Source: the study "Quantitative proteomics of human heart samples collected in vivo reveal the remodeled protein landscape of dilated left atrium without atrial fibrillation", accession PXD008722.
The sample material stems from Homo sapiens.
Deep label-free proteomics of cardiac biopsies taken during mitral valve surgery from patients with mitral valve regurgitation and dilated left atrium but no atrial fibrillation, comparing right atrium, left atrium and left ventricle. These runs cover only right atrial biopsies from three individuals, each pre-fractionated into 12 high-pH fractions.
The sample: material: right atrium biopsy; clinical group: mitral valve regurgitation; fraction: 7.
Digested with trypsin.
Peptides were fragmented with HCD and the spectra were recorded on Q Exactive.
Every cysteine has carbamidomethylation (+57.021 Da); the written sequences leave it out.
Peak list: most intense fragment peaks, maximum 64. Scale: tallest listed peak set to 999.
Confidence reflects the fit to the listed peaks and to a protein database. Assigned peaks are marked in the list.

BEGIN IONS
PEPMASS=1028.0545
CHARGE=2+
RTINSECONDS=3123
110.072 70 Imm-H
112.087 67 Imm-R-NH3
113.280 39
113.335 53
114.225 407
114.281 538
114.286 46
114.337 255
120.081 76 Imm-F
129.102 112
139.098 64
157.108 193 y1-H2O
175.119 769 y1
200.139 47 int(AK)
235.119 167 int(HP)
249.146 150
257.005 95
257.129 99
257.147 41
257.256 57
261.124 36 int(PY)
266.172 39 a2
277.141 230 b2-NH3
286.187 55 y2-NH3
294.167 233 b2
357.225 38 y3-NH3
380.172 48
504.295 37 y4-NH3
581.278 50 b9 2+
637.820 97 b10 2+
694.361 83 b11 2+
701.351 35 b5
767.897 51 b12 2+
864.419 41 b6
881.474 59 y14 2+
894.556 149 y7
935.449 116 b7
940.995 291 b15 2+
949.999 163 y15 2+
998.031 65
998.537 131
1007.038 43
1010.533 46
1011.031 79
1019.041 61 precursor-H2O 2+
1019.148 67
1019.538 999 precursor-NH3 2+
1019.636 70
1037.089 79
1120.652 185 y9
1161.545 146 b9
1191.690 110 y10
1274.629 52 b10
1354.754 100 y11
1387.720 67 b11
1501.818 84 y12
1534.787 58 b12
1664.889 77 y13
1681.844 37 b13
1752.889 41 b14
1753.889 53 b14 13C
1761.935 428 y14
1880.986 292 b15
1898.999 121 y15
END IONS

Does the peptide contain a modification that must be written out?
No modifications to list.

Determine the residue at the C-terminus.
It is arginine (R).

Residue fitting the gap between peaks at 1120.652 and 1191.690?
The gap equals 71.038 and corresponds to alanine (A), which has a residue mass of 71.037.

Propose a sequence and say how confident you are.
RHPYFYAPELLFFAKR (99%)

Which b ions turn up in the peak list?
b2, b5, b6, b7, b9, b10, b11, b12, b13, b14 and b15.

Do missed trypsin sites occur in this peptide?
Number missed: 2, directly after R1 and K15.

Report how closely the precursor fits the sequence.
m/z (calc) = 1028.0518; error = +2.6 ppm.

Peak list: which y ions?
y1, y7, y9, y10, y11, y12, y13, y14 and y15.